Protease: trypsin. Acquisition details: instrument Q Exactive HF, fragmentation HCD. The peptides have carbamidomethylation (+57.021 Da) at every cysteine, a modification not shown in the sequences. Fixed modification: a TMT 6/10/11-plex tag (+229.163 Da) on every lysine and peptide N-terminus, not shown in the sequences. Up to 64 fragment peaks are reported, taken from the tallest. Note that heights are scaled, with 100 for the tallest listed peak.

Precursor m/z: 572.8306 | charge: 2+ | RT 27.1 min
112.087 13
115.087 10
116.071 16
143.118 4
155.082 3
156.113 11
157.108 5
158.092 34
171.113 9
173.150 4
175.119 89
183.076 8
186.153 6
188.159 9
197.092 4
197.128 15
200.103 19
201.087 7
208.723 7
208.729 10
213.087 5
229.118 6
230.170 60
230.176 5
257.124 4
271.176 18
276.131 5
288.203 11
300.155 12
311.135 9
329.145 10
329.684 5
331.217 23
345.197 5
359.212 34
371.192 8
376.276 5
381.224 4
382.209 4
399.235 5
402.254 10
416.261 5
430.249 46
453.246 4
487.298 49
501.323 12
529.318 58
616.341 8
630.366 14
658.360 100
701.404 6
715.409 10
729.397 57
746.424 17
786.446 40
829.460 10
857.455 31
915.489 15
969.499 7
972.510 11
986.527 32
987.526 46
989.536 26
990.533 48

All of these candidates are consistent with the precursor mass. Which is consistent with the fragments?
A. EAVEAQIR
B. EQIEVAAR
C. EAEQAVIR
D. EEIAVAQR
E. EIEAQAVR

EAVEAQIR, option A. b and y ion matches: 13 for A, 5 for B, 7 for C, 3 for D and 3 for E.

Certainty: 0.99
Ion assignments: imm. R-NH3 (112.087), internal-AV-CO (143.118), y1-H2O (157.108), y1-NH3 (158.092), internal-AV (171.113), y1 (175.119), internal-EA-H2O (183.076), internal-AQ (200.103), internal-EA (201.087), internal-VE (229.118), tag ion (230.170), y2-NH3 (271.176), y2 (288.203), internal-AVE (300.155), internal-EAQ-H2O (311.135), internal-EAQ (329.145), a1 (331.217), b1 (359.212), internal-AVEA (371.192), y3-NH3 (399.235), a2 (402.254), y3 (416.261), b2 (430.249), y4 (487.298), a3 (501.323), b3 (529.318), y5 (616.341), a4 (630.366), b4 (658.360), a5 (701.404), y6 (715.409), b5 (729.397), y7 (786.446), a6 (829.460), b6 (857.455)